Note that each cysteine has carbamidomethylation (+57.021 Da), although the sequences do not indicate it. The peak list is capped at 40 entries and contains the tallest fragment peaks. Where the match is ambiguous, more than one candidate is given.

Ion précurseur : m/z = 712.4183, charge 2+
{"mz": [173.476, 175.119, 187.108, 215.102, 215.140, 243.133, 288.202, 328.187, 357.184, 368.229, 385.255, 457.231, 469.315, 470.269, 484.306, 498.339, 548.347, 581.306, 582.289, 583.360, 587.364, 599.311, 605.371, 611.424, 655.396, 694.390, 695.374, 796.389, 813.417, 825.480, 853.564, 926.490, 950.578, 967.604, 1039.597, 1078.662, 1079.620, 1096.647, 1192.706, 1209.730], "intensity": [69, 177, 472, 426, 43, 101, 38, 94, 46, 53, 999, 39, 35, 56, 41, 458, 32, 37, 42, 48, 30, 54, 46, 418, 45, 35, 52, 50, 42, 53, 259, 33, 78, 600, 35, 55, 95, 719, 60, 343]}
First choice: DVLENK(gg)LLPLR [0.99]
Explained intensity: 92% | Bond coverage: 9 of 10 | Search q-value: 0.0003 | Observed mass: 1422.822 Da | Order taken from the database: D1-V2
Marked peaks: 175.119 y1 | 187.108 a2 | 215.102 b2 | 215.140 internal LE-28 | 243.133 internal LE | 288.202 y2 | 328.187 b3 | 368.229 y3-17 | 385.255 y3 | 457.231 b4 | 469.315 internal K(gg)LL | 470.269 internal NK(gg)L | 484.306 y7(2+) | 498.339 y4 | 583.360 internal NK(gg)LL | 599.311 internal LENK(gg) | 605.371 y9(2+) | 611.424 y5 | 796.389 b6-17 | 813.417 b6 | 853.564 y6 | 926.490 b7 | 950.578 y7-17 | 967.604 y7 | 1079.620 y8-17 | 1096.647 y8 | 1192.706 y9-17 | 1209.730 y9

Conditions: Derived from Mus musculus. Sample details: material: liver tissue; health: hepatocellular carcinoma. Digestion was done with trypsin. For these measurements the instrument was Orbitrap Fusion and fragmentation was done by HCD.